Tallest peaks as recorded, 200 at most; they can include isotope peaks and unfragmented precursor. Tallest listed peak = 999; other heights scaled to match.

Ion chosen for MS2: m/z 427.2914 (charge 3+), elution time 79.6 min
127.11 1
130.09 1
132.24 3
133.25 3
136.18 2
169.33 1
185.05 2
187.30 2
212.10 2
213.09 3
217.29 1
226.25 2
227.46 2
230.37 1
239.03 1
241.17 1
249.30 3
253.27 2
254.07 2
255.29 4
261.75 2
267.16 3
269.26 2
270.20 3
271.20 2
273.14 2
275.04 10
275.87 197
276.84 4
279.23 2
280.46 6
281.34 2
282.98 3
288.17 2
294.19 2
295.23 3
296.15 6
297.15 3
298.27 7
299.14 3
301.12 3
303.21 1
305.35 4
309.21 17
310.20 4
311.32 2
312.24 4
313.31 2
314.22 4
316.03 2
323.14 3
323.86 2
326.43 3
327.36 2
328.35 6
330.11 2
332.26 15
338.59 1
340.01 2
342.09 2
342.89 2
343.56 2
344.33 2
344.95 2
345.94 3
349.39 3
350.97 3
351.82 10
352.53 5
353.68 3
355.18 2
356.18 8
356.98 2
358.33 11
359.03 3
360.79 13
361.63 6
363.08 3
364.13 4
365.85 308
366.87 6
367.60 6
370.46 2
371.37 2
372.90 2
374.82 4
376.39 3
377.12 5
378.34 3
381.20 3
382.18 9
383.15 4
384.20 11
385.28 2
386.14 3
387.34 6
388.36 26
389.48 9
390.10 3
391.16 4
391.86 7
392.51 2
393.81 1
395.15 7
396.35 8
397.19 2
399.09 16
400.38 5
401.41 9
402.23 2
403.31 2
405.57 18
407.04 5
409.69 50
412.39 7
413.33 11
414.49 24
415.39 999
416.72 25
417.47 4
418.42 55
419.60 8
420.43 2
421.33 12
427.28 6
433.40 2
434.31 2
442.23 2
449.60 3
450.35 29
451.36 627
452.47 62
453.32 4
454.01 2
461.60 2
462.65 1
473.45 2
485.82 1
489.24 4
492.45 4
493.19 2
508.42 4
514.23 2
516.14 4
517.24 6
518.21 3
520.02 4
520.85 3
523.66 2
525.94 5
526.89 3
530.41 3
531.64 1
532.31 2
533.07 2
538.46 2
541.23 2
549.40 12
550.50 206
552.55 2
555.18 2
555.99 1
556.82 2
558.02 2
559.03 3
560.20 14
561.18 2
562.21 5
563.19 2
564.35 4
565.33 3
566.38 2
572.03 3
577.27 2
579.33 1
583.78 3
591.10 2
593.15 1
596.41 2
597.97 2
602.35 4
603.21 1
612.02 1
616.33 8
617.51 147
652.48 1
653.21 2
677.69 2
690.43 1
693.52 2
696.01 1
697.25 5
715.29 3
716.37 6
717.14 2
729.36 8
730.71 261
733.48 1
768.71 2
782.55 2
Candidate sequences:
#1 (tmtpro)-IAAGLVK(tmtpro) - near certain, 99%
Chemical formula: C47[13C]14H108N10[15N]4O14 | Cleavages seen: 4 of 6 | Taxon: Mus musculus | Measured neutral mass: 1278.852 Da
Fragment matches: 275.87: y2^2+; 365.85: b5^2+; 415.39: b6^2+; 418.42: b1; 419.60: b1 isotope; 451.36: y1; 452.47: y1 isotope; 550.50: y2; 617.51: b4; 730.71: b5

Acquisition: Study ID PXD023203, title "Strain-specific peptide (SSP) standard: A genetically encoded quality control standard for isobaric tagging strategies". Taxonomy: Mus musculus. Sample details: material: liver; mixed channels: liver from 8 mouse strains (129S1/SvImJ, A/J, C57BL/6J, CAST/EiJ, NOD/ShiLtJ, NZO/HlLtJ, PWK/PhJ, WSB/EiJ). Digest: trypsin. The instrument was Orbitrap Eclipse, and the fragmentation method was CID. Expect fragment mass errors of up to 0.5 m/z.